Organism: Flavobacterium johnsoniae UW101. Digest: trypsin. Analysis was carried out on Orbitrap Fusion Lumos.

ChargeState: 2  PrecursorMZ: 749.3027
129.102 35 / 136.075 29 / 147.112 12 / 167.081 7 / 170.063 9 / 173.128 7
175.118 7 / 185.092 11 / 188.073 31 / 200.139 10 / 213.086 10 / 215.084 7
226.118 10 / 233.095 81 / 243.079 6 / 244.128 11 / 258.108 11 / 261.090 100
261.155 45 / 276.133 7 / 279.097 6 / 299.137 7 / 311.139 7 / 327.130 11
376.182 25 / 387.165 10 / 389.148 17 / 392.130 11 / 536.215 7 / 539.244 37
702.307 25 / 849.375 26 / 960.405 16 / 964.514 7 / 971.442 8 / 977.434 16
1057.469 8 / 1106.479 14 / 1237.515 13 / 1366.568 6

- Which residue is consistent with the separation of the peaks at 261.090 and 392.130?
  Here the gap is 131.040, a match for methionine (M) with its residue mass of 131.040.

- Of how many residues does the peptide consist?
  Residues: 11.

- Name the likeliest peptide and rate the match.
  - MEMEQFYYDNK 0.99

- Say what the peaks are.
  261.090 → b2
233.095 → a2
261.155 → y2
539.244 → y4
129.102 → y1-H2O
136.075 → imm. Y
849.375 → y6
702.307 → y5
376.182 → y3
389.148 → MEQ internal
977.434 → y7
960.405 → y7-NH3
1106.479 → y8
1237.515 → y9
147.112 → y1
392.130 → b3
244.128 → y2-NH3
258.108 → EQ internal
536.215 → MEQF internal
276.133 → QF internal
311.139 → FY internal
279.097 → YD internal
1366.568 → y10
243.079 → b2-H2O

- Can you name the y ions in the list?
  y1, y2, y3, y4, y5, y6, y7, y8, y9 and y10.